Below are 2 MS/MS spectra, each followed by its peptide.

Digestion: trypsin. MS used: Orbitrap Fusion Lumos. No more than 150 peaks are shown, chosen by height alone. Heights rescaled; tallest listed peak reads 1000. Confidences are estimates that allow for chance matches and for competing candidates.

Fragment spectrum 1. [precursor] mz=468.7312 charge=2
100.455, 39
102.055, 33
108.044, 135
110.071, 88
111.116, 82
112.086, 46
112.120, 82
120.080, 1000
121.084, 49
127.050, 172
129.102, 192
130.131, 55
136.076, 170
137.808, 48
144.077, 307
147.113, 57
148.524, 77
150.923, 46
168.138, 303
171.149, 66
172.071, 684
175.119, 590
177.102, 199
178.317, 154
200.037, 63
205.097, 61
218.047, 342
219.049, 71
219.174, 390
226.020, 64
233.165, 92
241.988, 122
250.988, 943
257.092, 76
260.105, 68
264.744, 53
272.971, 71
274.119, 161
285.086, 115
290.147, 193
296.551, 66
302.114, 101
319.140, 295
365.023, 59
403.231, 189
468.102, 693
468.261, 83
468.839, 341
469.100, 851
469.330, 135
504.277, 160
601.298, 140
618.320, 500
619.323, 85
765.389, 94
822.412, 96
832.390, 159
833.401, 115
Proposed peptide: NGFNTIDR (prob. 98%)
Formula: C39H61N13O14
Calculated mass: 935.4461 Da
Precursor mass error: +1.9 ppm
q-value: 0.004
Neutral mass: 935.448 Da
Order taken from the database: none
Peak labels:
immonium R-NH3: 112.086
immonium F: 120.080
immonium F iso1: 121.084
a2: 144.077
b2: 172.071
y1: 175.119
internal GF-CO: 177.102
internal GF: 205.097
y2: 290.147
b3-NH3: 302.114
b3: 319.140
y3: 403.231
y4: 504.277
y5-NH3: 601.298
y5: 618.320
y5 iso1: 619.323
y6: 765.389
y7: 822.412

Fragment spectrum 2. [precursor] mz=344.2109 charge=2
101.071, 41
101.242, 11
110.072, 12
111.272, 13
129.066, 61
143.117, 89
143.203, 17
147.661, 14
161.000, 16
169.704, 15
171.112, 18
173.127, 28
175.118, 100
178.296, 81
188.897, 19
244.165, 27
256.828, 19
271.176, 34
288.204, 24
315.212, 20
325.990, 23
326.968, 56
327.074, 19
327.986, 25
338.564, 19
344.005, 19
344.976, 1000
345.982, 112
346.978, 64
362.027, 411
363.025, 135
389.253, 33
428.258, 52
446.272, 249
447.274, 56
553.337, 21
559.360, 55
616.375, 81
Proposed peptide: AGLGTLR (prob. 95%)
Formula: C29H54N10O9
Calculated mass: 686.4075 Da
Precursor mass error: -0.4 ppm
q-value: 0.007
Neutral mass: 686.407 Da
Order taken from the database: none
Peak labels:
a2: 101.071
b2: 129.066
y1: 175.118
y2-NH3: 271.176
y2: 288.204
y3: 389.253
y4-H2O: 428.258
y4: 446.272
y4 iso1: 447.274
y5: 559.360
y6: 616.375